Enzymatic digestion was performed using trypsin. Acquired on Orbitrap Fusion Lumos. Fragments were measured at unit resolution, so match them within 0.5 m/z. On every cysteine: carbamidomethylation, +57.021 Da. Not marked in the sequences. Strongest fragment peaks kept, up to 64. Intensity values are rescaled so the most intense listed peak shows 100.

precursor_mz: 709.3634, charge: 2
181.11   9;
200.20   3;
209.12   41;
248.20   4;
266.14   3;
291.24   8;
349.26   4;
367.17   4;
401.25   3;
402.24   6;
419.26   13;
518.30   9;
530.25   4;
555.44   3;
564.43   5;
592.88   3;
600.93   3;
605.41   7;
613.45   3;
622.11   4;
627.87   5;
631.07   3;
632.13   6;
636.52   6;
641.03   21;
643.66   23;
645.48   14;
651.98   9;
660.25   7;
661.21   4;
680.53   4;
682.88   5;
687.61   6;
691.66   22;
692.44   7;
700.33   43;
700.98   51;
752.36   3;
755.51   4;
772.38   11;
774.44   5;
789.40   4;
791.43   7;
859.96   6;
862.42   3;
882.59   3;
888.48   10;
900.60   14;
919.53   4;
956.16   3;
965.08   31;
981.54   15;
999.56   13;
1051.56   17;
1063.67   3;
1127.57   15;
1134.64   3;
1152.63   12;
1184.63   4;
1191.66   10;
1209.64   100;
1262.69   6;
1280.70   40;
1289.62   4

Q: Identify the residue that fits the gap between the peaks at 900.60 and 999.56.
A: The match is valine (V): gap 98.96, residue mass 99.07.

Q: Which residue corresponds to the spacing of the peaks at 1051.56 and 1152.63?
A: They sit 101.07 apart, and that matches threonine (T) (residue mass 101.05).

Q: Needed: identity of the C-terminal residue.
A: K (lysine).

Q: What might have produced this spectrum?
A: HAGTYNQKVQGSK
Confidence in the match: 99%
Alternative assignments: none found

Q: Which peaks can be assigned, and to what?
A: 181.11 is a2, 209.12 is b2, 248.20 is b3-H2O, 266.14 is b3, 291.24 is y3, 349.26 is b4-H2O, 367.17 is b4, 401.25 is y4-H2O, 402.24 is y4-NH3, 419.26 is y4, 518.30 is y5, 530.25 is b5, 605.41 is y11(2+), 641.03 is y12(2+), 700.33 is parent-H2O(2+), 772.38 is b7, 774.44 is y7, 882.59 is b8-H2O, 888.48 is y8, 900.60 is b8, 981.54 is b9-H2O, 999.56 is b9, 1051.56 is y9, 1127.57 is b10, 1134.64 is y10-H2O, 1152.63 is y10, 1184.63 is b11, 1191.66 is y11-H2O, 1209.64 is y11, 1262.69 is y12-H2O, 1280.70 is y12

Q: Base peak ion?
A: The ion observed at m/z 1209.64 is y11. It represents the last 11 residues (GTYNQKVQGSK), charge 1+.

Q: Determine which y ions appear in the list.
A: y3, y4, y5, y7, y8, y9, y10, y11 and y12.

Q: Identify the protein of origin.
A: Tubulin polymerization-promoting protein (TPPP, A0A6J0VEI4), residues 206 to 218.

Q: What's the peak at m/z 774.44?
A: The signal at m/z 774.44 corresponds to y7, namely the last 7 residues (QKVQGSK), charge 1+.